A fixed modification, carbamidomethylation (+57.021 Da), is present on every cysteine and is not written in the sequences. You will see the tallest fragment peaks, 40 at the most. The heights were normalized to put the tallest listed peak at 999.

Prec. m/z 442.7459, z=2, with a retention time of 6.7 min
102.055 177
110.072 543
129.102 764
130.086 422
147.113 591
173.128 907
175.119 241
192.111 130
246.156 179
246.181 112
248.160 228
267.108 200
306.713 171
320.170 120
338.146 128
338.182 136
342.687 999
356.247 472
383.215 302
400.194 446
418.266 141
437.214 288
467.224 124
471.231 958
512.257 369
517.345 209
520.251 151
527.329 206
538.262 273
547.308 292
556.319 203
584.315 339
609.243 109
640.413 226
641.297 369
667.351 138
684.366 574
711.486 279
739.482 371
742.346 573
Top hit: SIHEAVTK
Match probability: 0.99
Modifications: none; Chemical formula: C38H65N11O13; Monoisotopic mass: 883.4763 Da; Cleavages seen: 6 of 7; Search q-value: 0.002; Protein: Aspartate aminotransferase, cytoplasmic (GOT1, P17174); Protein positions: 404-411; Protein's organism: Homo sapiens; Cleavage: one end was not made by the enzyme
Peak annotations: 342.69 [y6++], 173.13 [a2], 129.10 [y1-H2O], 147.11 [y1], 684.37 [y6], 110.07 [imm(H)], 130.09 [y1-NH3], 547.31 [y5], 437.21 [int HEAV], 538.26 [b5], 248.16 [y2], 267.11 [int HE], 102.06 [imm(E)], 520.25 [b5-H2O], 418.27 [y4], 338.18 [b3], 338.15 [int HEA], 467.22 [b4], 320.17 [b3-H2O]

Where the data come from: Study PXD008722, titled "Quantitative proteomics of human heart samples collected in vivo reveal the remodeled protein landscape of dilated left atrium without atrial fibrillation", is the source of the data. The sample was obtained from Homo sapiens. Sample details: material: right atrium biopsy; clinical group: mitral valve regurgitation; fraction: 6. Digest: trypsin. Data were collected with HCD fragmentation on Q Exactive.